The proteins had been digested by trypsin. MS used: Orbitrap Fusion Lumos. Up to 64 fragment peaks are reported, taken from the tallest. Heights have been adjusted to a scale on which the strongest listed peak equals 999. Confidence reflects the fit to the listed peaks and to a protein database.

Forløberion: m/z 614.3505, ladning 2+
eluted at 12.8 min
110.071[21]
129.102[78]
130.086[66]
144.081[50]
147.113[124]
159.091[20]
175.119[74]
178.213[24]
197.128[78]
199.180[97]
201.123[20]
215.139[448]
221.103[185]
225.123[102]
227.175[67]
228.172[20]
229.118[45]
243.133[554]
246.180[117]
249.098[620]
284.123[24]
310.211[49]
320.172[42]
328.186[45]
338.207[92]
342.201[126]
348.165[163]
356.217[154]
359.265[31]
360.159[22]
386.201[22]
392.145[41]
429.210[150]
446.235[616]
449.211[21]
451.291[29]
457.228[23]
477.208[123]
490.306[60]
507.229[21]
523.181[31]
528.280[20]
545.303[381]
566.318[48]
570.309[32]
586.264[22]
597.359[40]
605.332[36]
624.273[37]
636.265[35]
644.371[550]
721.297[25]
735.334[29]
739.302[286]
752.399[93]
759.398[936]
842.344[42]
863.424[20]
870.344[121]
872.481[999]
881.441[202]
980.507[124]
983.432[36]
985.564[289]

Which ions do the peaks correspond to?
  175.12 y1
  197.13 int. VP
  199.18 int. LI-CO
  201.12 int. LD-CO
  215.14 a2
  225.12 b2-H2O
  227.18 int. LI
  229.12 int. LD
  243.13 b2
  328.19 int. LDV
  338.21 b3-H2O
  342.20 int. ILD
  356.22 b3
  429.21 y4-NH3
  446.24 y4
  451.29 b4-H2O
  528.28 y5-NH3
  545.30 y5
  566.32 b5-H2O
  644.37 y6
  759.40 y7
  872.48 y8
  985.56 y9

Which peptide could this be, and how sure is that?
  ELILDVVPSSR - confident, 99%

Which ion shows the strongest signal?
The ion y8 accounts for m/z 872.481: the last 8 residues (LDVVPSSR), charge 1+.